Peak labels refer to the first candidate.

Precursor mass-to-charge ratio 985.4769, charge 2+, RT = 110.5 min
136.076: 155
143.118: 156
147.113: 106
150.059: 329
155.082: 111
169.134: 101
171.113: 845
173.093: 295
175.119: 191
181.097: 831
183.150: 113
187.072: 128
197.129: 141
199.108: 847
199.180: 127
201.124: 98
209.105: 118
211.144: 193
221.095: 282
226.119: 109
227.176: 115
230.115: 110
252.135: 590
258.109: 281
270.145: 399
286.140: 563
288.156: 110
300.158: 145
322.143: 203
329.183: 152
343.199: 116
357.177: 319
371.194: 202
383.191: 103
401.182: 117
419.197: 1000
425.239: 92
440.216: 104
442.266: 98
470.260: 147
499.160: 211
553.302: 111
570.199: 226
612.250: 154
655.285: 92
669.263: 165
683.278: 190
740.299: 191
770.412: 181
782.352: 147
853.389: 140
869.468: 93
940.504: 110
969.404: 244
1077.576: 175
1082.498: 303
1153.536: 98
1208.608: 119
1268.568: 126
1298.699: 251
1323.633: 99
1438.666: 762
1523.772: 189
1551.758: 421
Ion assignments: 150.059 -> y1, 221.095 -> y2, 322.143 -> y3, 419.197 -> y4, 171.113 -> b2, 286.140 -> b3, 357.177 -> b4, 470.260 -> b5, 770.412 -> b8, 869.468 -> b9, 940.504 -> b10, 1077.576 -> b11, 1208.608 -> b12, 1323.633 -> b13, 1438.666 -> b14, 1551.758 -> b15, 401.182 -> y4-H2O, 553.302 -> b6-H2O, 143.118 -> a2, 329.183 -> a4, 442.266 -> a5, 155.082 -> internal-TA-H2O, 173.093 -> internal-TA, 181.097 -> internal-PT-H2O, 183.150 -> internal-LP-CO, 187.072 -> internal-AD, 199.108 -> internal-PT, 209.105 -> internal-AH, 211.144 -> internal-LP, 230.115 -> internal-TQ, 252.135 -> internal-PTA-H2O, 258.109 -> internal-ADA, 270.145 -> internal-PTA, 300.158 -> internal-DAL, 343.199 -> internal-LTQ, 371.194 -> internal-ADAL, 499.160 -> internal-HMDD
Ranking:
#1 VADALTQAVAHMDDLPTAM (very high)
Share of listed intensity explained: 73%
Bonds covered: 15 of 18
Measured neutral mass: 1968.939 Da
Peptide ends: one end was not made by the enzyme
Order taken from the database: V1-A2, T6-A8

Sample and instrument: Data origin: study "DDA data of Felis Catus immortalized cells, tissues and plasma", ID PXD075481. The sample was obtained from Felis catus. The protease here was trypsin. Acquired on Q Exactive HF with HCD.